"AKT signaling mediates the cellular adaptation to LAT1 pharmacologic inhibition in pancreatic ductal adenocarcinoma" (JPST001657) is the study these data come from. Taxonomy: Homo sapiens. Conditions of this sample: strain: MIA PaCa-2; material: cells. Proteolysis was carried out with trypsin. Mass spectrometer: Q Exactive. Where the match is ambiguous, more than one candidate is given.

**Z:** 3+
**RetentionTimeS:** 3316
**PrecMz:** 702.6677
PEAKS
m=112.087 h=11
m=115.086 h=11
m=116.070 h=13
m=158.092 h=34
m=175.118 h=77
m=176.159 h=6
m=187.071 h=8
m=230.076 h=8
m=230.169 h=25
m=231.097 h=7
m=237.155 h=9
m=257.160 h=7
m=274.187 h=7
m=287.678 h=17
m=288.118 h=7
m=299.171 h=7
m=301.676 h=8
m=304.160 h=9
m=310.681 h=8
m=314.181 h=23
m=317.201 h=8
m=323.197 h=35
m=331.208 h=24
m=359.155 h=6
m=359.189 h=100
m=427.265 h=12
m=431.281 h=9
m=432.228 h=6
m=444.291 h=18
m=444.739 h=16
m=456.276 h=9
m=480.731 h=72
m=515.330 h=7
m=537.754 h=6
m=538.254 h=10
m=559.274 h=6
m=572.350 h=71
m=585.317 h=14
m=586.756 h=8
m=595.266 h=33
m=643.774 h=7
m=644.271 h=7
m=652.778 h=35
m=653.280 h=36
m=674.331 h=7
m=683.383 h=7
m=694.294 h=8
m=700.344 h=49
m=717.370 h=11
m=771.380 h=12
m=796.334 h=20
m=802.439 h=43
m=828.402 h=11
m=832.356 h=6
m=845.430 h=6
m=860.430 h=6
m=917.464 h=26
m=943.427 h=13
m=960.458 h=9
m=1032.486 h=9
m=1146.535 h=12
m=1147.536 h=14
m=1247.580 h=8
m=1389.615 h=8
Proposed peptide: [+229.1629]-SREDAGDNDDTEGAIGVR - high, 99%
PTMs: a TMT 6/10/11-plex tag on the N-terminus; Formula: C80[13C]4H137N26[15N]O36; Calculated monoisotopic mass: 2104.9824 Da; Precursor mass error: -0.5 ppm; Matched intensity: 85%; Cleavages seen: 15 of 17; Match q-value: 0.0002
Assigned peaks: 359.189 b4++; 175.118 y1; 480.731 b7++; 572.350 y6; 700.344 b4-NH3; 802.439 y8; 653.280 b10++ isotope; 652.778 b10++; 158.092 y1-NH3; 595.266 b9++; 917.464 y9; 230.169 cleaved tag; 331.208 y3; 314.181 y3-NH3; 796.334 b13++; 444.291 y4; 585.317 b3-NH3; 1147.536 y11 isotope; 943.427 b7-NH3; 427.265 y4-NH3; 771.380 b5-NH3; 1146.535 y11; 828.402 b6-NH3; 717.370 b4; 112.087 imm R-NH3; 1032.486 y10; 237.155 b2++; 960.458 b7; 456.276 b2-NH3; 694.294 b11-H2O++; 317.201 b1; 586.756 b9-NH3++; 1389.615 y14; 301.676 b3++; 187.071 internal DA; 230.076 internal DN; 257.160 y2-NH3; 231.097 internal TE; 515.330 y5; 683.383 y7-H2O; 644.271 b10-NH3++; 274.187 y2; 299.171 internal GAIG; 643.774 b10-H2O++; 288.118 internal TEG; 359.155 internal TEGA; 537.754 b8++; 845.430 b6